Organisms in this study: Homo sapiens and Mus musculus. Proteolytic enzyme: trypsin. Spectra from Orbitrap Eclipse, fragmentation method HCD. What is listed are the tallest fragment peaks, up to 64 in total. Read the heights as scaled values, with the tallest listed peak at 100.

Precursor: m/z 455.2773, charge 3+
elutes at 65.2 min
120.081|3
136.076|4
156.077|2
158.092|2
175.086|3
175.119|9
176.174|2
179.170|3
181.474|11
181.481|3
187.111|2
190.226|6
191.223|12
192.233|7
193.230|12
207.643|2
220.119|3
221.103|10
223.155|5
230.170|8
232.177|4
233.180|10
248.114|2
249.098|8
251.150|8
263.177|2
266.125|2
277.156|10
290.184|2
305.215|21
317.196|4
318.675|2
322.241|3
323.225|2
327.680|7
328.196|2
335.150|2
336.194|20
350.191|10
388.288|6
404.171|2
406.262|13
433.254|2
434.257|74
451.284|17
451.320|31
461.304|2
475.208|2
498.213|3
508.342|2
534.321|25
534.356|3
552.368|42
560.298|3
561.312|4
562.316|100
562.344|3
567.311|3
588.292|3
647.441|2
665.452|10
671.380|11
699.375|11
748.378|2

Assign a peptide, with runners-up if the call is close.
(tmtpro)-GEAHLTK(tmtpro) [highly likely]

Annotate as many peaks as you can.
305.215	cleaved tag
350.191	b4^2
451.320	y1
534.321	a3
534.356	y2-18
552.368	y2
562.316	b3
647.441	y3-18
665.452	y3
671.380	a4
699.375	b4

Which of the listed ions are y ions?
y1, y2 and y3.

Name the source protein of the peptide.
Protocadherin 10 (Pcdh10, E9PXQ7, Mus musculus), residues 1043 to 1049.

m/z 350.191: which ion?
m/z 350.191, ion b4^2, the first 4 residues (GEAH), charge 2+.

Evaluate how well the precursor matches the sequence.
Compared with the calculated m/z (455.2778), the error amounts to -1.2 ppm.